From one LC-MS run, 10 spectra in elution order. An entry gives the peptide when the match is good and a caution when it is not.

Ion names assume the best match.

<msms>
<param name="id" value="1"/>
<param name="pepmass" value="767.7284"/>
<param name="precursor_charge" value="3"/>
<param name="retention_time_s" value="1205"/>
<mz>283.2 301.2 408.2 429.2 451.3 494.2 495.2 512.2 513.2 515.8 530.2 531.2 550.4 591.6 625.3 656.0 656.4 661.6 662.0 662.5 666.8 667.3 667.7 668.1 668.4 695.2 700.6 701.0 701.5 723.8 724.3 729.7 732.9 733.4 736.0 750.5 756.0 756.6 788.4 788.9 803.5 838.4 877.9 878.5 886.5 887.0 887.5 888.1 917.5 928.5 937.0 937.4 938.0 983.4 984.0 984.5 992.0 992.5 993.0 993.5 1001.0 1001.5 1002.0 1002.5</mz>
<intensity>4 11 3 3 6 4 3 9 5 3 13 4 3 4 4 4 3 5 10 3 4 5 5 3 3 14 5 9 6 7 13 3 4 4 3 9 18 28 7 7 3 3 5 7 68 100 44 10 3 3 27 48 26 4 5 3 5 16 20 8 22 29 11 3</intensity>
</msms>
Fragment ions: [(283.2, "b3-H2O"), (301.2, "b3"), (429.2, "b4"), (451.3, "y1"), (512.2, "b5-H2O"), (530.2, "b5"), (531.2, "b5 isotope"), (550.4, "y2"), (701.0, "y16+++"), (788.4, "y11++"), (887.0, "y13++"), (937.4, "y14++"), (1001.5, "y15++")]
Proposed sequence: NSVQTPVENSTNSQHQVK(tmtpro) (secure, 99%)

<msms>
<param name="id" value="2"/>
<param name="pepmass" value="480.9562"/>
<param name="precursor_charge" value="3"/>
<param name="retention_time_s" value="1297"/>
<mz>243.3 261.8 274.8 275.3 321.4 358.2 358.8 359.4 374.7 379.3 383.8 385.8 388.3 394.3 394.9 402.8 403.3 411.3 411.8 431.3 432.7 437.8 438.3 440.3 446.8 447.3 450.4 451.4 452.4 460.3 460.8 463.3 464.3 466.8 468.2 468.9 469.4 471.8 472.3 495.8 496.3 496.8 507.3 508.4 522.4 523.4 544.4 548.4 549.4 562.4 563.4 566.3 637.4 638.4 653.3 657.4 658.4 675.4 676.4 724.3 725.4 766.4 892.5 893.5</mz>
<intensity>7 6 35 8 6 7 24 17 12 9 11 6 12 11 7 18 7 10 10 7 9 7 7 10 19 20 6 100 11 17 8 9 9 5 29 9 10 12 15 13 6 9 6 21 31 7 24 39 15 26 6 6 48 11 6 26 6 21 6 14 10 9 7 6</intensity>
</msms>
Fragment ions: [(261.8, "y2++"), (383.8, "y4++"), (402.8, "b4++"), (431.3, "y5-H2O++"), (440.3, "y5++"), (451.4, "y1"), (452.4, "y1 isotope"), (460.3, "b5++"), (495.8, "b6++"), (522.4, "y2"), (523.4, "y2 isotope"), (544.4, "b2-H2O"), (562.4, "b2"), (563.4, "b2 isotope"), (637.4, "y3"), (638.4, "y3 isotope"), (657.4, "b3-H2O"), (675.4, "b3"), (676.4, "b3 isotope"), (766.4, "y4")]
Proposed sequence: EK(tmtpro)IEDAK(tmtpro) (secure, 98%)

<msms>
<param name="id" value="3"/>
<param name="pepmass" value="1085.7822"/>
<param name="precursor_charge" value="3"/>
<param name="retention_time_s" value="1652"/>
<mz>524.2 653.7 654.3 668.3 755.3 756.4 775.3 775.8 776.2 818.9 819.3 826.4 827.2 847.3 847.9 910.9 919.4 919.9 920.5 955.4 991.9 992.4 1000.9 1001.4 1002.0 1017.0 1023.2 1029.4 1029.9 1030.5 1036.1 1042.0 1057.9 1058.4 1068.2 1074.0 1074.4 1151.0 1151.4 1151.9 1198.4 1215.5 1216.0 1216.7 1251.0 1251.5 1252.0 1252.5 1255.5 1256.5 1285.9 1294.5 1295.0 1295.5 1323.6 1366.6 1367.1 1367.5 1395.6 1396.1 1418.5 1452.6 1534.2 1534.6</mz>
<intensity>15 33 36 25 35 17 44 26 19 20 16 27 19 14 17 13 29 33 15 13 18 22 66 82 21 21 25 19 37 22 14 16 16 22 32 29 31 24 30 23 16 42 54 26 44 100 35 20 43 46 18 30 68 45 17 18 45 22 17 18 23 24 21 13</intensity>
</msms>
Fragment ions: [(524.2, "y7"), (653.7, "b13++"), (668.3, "y9"), (755.3, "y10"), (756.4, "y10 isotope"), (775.3, "b16++"), (818.9, "b17++"), (826.4, "y11"), (847.3, "b18++"), (919.4, "b20++"), (955.4, "y12"), (991.9, "b21-H2O++"), (1000.9, "b21++"), (1029.9, "b22++"), (1058.4, "b23++"), (1151.4, "b25++"), (1198.4, "y15"), (1216.0, "b26++"), (1251.0, "b27++"), (1255.5, "y16"), (1295.0, "b28++"), (1366.6, "b30++ or y34-H2O++"), (1418.5, "y17"), (1452.6, "b33++")]
Proposed sequence: (tmtpro)-GGSGGSHGGGSGFGGESGGSYGGGEEASGSGGGYGGG (probable, 90%)

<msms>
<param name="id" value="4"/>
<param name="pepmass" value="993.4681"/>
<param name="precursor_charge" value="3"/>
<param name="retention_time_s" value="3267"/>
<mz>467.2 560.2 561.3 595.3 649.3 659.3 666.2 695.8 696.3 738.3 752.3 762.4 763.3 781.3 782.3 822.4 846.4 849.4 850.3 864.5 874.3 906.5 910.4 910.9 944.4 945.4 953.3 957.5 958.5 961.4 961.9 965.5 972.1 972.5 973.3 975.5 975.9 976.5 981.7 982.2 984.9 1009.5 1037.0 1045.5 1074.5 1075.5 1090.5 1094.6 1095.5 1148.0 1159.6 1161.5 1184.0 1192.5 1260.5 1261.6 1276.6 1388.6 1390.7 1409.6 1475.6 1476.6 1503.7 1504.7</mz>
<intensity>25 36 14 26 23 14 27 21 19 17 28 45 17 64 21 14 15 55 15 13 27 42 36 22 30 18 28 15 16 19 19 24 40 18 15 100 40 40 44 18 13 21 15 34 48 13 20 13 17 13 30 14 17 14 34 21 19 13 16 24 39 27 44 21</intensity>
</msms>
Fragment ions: [(467.2, "y3"), (595.3, "y4"), (649.3, "b3"), (666.2, "y5"), (695.8, "b12++"), (738.3, "y12++"), (752.3, "b13++"), (762.4, "b4"), (781.3, "y6"), (782.3, "y6 isotope"), (849.4, "b5"), (850.3, "b5 isotope"), (906.5, "b6"), (910.4, "b16++"), (944.4, "y7"), (945.4, "y7 isotope"), (958.5, "b17-H2O++"), (975.5, "a7"), (1037.0, "y19++"), (1045.5, "y8"), (1074.5, "b8"), (1075.5, "b8 isotope"), (1090.5, "b19-H2O++"), (1148.0, "b20-H2O++"), (1159.6, "y9"), (1161.5, "b9"), (1192.5, "b21++"), (1260.5, "y10"), (1261.6, "y10 isotope"), (1276.6, "b10"), (1388.6, "y11"), (1390.7, "b12"), (1475.6, "y12"), (1476.6, "y12 isotope"), (1503.7, "b13"), (1504.7, "b13 isotope")]
Proposed sequence: (tmtpro)-SQELSGPASN(deam)GGISQTNTYDAQYER (probable, 95%)

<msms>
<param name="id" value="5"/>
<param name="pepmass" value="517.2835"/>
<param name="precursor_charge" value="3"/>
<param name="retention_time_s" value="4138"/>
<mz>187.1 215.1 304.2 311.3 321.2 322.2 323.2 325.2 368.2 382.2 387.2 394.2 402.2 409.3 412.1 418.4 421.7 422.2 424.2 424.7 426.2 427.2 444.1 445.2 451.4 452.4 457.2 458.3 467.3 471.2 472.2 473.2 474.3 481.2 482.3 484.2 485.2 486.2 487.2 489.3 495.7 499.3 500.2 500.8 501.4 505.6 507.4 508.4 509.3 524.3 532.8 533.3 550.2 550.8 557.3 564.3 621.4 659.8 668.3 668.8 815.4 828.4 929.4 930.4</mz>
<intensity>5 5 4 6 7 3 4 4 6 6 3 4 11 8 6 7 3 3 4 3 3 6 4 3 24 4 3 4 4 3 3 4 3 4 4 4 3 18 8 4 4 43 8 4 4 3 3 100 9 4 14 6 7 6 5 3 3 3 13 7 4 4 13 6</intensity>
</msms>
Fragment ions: [(187.1, "a2"), (215.1, "b2"), (387.2, "b4"), (451.4, "y1"), (452.4, "y1 isotope"), (486.2, "b5"), (508.4, "y2"), (509.3, "y2 isotope"), (532.8, "y7++"), (621.4, "y3"), (668.3, "y10++"), (815.4, "b8"), (929.4, "b9"), (930.4, "b9 isotope")]
Proposed sequence: DVDGVTDINLGK(tmtpro) (secure, 99%)

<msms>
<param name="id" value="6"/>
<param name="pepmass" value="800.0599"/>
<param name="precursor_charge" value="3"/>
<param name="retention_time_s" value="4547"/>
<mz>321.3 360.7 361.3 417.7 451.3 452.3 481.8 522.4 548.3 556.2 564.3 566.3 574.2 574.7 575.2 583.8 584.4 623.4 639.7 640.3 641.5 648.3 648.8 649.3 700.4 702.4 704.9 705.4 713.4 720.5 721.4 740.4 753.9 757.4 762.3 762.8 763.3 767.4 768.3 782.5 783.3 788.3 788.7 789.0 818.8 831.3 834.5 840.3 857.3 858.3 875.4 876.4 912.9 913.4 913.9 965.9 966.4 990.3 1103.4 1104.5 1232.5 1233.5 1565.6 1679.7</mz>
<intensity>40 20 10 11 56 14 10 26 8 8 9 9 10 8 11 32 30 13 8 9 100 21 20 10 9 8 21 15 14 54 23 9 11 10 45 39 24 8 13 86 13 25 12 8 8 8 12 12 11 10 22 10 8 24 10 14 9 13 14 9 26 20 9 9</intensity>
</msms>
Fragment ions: [(360.7, "y4++"), (417.7, "y5++"), (451.3, "y1"), (452.3, "y1 isotope"), (481.8, "y6++"), (522.4, "y2"), (556.2, "b5-H2O"), (574.2, "b5"), (583.8, "y8++"), (623.4, "y3"), (648.3, "y9++"), (702.4, "y4-H2O"), (704.9, "y10++"), (720.5, "y4"), (721.4, "y4 isotope"), (762.3, "b7"), (762.8, "y11++"), (818.8, "y12++"), (834.5, "y5"), (840.3, "b15++"), (857.3, "b8-H2O"), (875.4, "b8"), (876.4, "b8 isotope"), (913.4, "y14++"), (990.3, "b9"), (1103.4, "b10"), (1104.5, "b10 isotope"), (1232.5, "b11"), (1233.5, "b11 isotope")]
Proposed sequence: NNESESTLDLEGFQNPTAK(tmtpro) (secure, 99%)

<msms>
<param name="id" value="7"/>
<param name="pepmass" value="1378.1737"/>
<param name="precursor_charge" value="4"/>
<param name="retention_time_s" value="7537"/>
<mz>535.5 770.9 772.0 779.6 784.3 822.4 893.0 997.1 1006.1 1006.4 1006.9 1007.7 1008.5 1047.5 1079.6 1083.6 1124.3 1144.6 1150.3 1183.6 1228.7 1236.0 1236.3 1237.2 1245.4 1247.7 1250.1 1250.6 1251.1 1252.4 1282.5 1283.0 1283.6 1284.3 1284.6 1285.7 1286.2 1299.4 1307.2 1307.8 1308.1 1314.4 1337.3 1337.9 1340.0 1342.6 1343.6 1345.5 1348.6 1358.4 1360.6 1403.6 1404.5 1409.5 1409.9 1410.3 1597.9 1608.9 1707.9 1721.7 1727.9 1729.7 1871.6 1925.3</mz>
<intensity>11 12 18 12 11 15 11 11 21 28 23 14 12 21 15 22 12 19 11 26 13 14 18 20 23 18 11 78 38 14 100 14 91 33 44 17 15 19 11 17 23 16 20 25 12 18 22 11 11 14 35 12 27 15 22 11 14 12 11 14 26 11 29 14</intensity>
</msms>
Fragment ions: [(893.0, "y10++"), (1006.1, "y12++"), (1183.6, "b8"), (1247.7, "y27+++"), (1250.6, "y16++"), (1282.5, "b9"), (1409.9, "y31+++"), (1721.7, "y24++")]
Proposed sequence: (tmtpro)-SESGEEM(ox)LVPFQDTPVEVEQN(deam)TELPDYLPEDESPTK(tmtpro)EQDK(tmtpro) isolated at M+1 (outside chance, 20%) / (tmtpro)-SESGEEM(ox)LVPFQDTPVEVEQNTELPDYLPEDESPTK(tmtpro)EQDK(tmtpro) isolated at M+2 (outside chance, 20%) / (tmtpro)-SESGEEM(ox)LVPFQDTPVEVEQNTELPDYLPEDESPTK(tmtpro)EQ(deam)DK(tmtpro) isolated at M+1 (outside chance, 10%) / (tmtpro)-SESGEEM(ox)LVPFQ(deam)DTPVEVEQNTELPDYLPEDESPTK(tmtpro)EQDK(tmtpro) isolated at M+1 (outside chance, 5%) / something else (uncertain, 45%)
Either deamidation, or the instrument picked a heavier isotope.

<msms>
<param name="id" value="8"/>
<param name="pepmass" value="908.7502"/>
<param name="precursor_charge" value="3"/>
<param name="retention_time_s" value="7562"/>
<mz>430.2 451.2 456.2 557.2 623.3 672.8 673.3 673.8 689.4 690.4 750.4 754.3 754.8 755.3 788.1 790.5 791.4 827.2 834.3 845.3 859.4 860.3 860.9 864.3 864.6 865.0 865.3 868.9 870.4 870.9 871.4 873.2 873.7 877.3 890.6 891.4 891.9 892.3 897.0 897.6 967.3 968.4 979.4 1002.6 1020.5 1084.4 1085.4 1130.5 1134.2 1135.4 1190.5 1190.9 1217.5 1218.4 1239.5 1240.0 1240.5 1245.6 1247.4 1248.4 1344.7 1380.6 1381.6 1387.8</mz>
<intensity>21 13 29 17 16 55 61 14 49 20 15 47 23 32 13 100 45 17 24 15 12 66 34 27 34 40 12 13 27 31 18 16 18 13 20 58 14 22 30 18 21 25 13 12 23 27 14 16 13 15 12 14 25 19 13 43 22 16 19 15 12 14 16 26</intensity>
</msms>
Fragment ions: [(673.3, "b11++"), (689.4, "b4"), (690.4, "b4 isotope"), (754.3, "b12++"), (790.5, "b5"), (791.4, "b5 isotope"), (834.3, "y7-H2O"), (967.3, "y8"), (1002.6, "b7"), (1130.5, "y9"), (1190.5, "b19++"), (1217.5, "y10"), (1218.4, "y10 isotope"), (1240.0, "b20++"), (1245.6, "b10"), (1344.7, "b11"), (1380.6, "y11")]
Proposed sequence: (tmtpro)-LGTITPDGADVYSYDEDDM(ox)VLD (probable, 90%)

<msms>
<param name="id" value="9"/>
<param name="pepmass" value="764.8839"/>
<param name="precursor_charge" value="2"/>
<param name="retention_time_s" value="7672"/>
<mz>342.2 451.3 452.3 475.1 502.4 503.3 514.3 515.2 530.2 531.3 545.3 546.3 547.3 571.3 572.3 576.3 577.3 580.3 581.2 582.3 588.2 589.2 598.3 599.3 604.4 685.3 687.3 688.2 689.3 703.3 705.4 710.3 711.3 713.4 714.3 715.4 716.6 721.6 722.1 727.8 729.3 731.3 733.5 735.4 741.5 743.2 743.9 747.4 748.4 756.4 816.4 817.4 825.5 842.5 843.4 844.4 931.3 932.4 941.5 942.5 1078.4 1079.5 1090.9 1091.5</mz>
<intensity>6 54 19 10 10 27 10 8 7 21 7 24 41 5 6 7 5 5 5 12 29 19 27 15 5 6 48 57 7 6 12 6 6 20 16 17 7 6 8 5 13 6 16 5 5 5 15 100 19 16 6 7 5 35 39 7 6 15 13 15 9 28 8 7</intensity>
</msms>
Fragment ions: [(451.3, "y1"), (452.3, "y1 isotope"), (580.3, "y2-H2O"), (588.2, "b5"), (598.3, "y2"), (687.3, "b6"), (713.4, "y3"), (816.4, "b7"), (842.5, "y4"), (931.3, "b8"), (941.5, "y5"), (1078.4, "b9")]
Proposed sequence: NMQDVVEDFK(tmtpro) (secure, 99%)

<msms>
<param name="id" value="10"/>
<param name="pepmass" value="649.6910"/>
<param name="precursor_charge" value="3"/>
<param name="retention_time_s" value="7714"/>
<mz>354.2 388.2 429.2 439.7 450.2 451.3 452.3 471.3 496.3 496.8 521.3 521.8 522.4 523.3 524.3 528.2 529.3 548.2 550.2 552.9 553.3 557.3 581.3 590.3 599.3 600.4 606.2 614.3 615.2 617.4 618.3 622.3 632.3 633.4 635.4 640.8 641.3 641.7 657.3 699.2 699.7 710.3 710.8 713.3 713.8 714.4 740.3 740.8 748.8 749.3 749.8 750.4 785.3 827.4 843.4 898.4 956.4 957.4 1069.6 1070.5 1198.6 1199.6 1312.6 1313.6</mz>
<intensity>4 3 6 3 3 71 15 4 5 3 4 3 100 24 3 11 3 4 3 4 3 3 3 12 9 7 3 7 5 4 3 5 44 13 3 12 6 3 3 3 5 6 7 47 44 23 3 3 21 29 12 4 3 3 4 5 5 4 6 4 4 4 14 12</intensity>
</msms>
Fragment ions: [(429.2, "b4"), (439.7, "y5++"), (451.3, "y1"), (452.3, "y1 isotope"), (496.3, "y6++"), (522.4, "y2"), (523.3, "y2 isotope"), (528.2, "b5"), (529.3, "b5 isotope"), (552.9, "y7++"), (581.3, "b6-H2O"), (599.3, "b6"), (635.4, "y3"), (713.3, "b13++"), (748.8, "b14++"), (843.4, "b8"), (956.4, "b9"), (1069.6, "b10"), (1070.5, "b10 isotope"), (1198.6, "b11"), (1312.6, "b12"), (1313.6, "b12 isotope")]
Proposed sequence: AEVEVADELLENLAK(tmtpro) (secure, 99%)

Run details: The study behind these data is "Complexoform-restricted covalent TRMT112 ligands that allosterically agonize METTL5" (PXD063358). Sample species: Homo sapiens. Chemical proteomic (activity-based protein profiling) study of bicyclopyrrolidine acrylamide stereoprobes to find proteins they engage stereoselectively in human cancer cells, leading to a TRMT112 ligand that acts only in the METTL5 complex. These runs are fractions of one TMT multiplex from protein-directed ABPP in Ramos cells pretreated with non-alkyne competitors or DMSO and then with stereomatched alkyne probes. Experimental condition: strain: Ramos; material: cells; extract: streptavidin enrichment of probe-labelled proteins (protein-directed ABPP); method: TMT multiplex, MS3, Orbitrap; multiplexed conditions: DMSO or competitors FWG-1A, FWG-1B, FWG-2A, FWG-2B (50 µM, 3 h) followed by alkyne probes FWG-3A, FWG-3B, FWG-4A, FWG-4B (10 µM, 1 h); fraction: 04. The peptides come from proteins digested with trypsin. Spectra were acquired by CID fragmentation. Fragment tolerance: 0.5 m/z.